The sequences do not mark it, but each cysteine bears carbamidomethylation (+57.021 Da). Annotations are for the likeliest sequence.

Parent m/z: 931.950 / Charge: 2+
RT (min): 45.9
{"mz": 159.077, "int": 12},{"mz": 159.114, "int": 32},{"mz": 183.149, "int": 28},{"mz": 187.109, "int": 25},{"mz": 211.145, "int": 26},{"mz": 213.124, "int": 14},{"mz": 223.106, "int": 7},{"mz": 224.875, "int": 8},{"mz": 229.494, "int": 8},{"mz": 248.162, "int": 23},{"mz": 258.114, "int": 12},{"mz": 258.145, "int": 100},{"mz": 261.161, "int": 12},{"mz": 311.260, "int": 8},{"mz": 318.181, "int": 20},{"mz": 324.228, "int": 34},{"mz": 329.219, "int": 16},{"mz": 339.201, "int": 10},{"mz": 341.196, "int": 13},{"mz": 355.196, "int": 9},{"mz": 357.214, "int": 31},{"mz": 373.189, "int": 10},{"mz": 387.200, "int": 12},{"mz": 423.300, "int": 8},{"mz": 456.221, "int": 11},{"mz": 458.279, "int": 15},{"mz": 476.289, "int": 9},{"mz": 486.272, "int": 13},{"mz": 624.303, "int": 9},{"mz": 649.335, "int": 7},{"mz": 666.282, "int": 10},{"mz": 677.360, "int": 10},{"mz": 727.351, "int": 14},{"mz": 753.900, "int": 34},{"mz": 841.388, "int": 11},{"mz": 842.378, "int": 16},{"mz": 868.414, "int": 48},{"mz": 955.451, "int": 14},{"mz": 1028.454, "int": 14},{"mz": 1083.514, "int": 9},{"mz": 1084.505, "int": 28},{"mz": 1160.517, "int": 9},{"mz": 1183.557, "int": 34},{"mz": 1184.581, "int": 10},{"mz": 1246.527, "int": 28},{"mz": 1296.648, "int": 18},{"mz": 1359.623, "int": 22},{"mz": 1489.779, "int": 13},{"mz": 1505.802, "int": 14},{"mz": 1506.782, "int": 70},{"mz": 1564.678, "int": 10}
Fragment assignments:
y2 +TK	248.162
y5 +NFD	624.303
y8 +CPF	1028.454
y10 +SM	1246.527
y11 +L	1359.623
b2 +SV	187.109
b4 +LG	357.214
b4-18	339.201
b5-18	486.272
a2	159.114
a4	329.219
internal-LGF	318.181
Plausible peptides:
  SVLGFLSMCPFNFDTK - 99%
Modified residues: only the fixed ones | Formula: C85H127N19O24S2 | Monoisotopic mass: 1861.8743 Da | Intensity explained: 25% | Bond coverage: 7 of 15 | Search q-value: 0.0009 | Measured neutral mass: 1861.885 Da

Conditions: Sample details: organism: Plasmodium falciparum; strain: NF54; extract: streptavidin pull-down of biotinylated proteins; method: nanoLC-MS/MS Orbitrap Exploris 480 DDA positive mode. The sample was digested using trypsin. The spectra were recorded with HCD fragmentation.